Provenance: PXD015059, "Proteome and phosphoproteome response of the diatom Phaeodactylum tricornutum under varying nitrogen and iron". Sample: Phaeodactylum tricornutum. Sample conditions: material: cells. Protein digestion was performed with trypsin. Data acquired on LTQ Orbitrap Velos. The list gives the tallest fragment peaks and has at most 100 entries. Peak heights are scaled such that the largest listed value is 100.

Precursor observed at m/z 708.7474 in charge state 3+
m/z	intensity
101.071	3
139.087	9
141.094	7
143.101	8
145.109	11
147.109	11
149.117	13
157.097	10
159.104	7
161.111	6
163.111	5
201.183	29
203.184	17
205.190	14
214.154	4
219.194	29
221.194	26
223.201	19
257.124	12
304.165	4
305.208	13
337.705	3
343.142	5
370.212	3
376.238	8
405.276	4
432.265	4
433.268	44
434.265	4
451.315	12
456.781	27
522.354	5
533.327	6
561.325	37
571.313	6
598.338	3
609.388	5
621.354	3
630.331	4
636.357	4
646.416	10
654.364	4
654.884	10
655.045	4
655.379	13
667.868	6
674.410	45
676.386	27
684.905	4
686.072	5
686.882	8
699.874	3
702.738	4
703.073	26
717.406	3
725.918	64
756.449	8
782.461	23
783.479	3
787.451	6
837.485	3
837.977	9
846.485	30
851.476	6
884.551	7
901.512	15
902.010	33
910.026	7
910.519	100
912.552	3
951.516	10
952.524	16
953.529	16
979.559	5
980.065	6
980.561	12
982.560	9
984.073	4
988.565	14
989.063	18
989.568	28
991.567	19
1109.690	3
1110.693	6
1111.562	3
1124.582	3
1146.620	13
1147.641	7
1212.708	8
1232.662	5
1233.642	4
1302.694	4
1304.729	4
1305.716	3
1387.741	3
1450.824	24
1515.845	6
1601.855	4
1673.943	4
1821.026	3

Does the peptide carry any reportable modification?
Yes, an iTRAQ 8-plex tag on the N-terminus and an iTRAQ 8-plex tag on K13.

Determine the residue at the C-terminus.
Lysine, i.e. K.

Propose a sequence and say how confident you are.
(itraq8)-QQIPLVNDRFSAK(itraq8)
Match confidence: near certain, 99%

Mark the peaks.
immonium Q 101.071 | y4-NH3++ 370.212 | a1 405.276 | b1 433.268 | y1 451.315 | y5++ 456.781 | y2 522.354 | a2 533.327 | b2 561.325 | y7++ 571.313 | y3 609.388 | a3 646.416 | b3 674.410 | b9-NH3++ 676.386 | b9++ 684.905 | precursor-H2O+++ 702.738 | precursor-NH3+++ 703.073 | y10-NH3++ 717.406 | y10++ 725.918 | y4 756.449 | y11++ 782.461 | y12-H2O++ 837.485 | y12-NH3++ 837.977 | y12++ 846.485 | b5 884.551 | y5 912.552 | y7-NH3 1124.582 | y10 1450.824 | b10 1515.845 | b12 1673.943

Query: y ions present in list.
y1, y2, y3, y4, y5, y7, y10, y11 and y12.

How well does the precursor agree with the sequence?
Compared with the calculated m/z (708.7510), the error amounts to -5.1 ppm.